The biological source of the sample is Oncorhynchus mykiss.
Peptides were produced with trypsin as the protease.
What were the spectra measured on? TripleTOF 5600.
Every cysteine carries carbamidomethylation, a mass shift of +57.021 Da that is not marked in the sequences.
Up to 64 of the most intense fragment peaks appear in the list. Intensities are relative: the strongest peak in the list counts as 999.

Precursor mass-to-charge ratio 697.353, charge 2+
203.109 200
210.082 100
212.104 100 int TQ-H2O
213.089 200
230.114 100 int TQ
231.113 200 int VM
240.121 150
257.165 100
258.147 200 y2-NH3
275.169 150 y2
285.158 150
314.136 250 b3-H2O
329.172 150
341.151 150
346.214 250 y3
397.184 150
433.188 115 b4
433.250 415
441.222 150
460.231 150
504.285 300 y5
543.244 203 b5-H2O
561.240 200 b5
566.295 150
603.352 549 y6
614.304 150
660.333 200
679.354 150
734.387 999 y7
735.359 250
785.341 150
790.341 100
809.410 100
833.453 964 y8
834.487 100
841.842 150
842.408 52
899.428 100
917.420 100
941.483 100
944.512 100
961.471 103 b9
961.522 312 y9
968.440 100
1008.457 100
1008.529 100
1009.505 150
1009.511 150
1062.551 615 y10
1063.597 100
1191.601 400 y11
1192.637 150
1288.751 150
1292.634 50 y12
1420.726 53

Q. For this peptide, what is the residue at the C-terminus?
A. The residue is lysine (K).

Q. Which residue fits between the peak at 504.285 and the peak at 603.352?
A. With a residue mass of 99.068, valine (V) matches the gap of 99.067.

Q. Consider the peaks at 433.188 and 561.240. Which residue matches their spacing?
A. The two peaks differ by 128.052; this matches glutamine (Q), residue mass 128.059.

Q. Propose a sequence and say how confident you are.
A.
  TTETQVMVASAQK (secure)